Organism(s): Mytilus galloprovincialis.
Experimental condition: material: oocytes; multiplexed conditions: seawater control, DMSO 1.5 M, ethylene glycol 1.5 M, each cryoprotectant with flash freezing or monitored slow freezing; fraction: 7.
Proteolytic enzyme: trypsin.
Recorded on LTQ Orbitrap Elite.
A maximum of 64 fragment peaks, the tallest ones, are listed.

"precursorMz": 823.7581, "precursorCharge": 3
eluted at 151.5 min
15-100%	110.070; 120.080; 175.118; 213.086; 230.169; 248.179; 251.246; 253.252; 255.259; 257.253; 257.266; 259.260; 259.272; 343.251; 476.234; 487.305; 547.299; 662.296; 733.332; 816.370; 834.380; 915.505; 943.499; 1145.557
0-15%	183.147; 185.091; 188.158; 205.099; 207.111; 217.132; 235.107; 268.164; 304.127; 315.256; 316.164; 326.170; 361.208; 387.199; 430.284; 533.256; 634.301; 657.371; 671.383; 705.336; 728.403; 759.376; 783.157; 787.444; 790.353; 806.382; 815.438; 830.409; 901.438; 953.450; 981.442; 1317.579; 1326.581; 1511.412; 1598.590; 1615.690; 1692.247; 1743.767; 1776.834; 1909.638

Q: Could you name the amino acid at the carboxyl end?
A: Residue: arginine (R).

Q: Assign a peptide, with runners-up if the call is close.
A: [+229.1629]-LSGPSGSQPLGNPFAAPDIMQR (confidence 99%)

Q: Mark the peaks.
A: {"y1": 175.118, "y4": 547.299, "y6": 759.376, "y7": 830.409, "y8": 901.438, "y10": 1145.557, "b1": 343.251, "b2": 430.284, "b3": 487.305, "b5": 671.383, "b6": 728.403, "b7": 815.438, "b8": 943.499, "a1": 315.256, "a7": 787.444, "a8": 915.505, "internal PLG": 268.164, "internal PFA": 316.164, "internal PDI": 326.170, "internal PFAA": 387.199, "imm(F)": 120.080, "cleaved tag": 230.169}

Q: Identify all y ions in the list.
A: y1, y4, y6, y7, y8 and y10.

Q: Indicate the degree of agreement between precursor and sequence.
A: From the calculated m/z, 823.7634, an error of -6.5 ppm follows.

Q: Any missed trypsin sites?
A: No missed sites.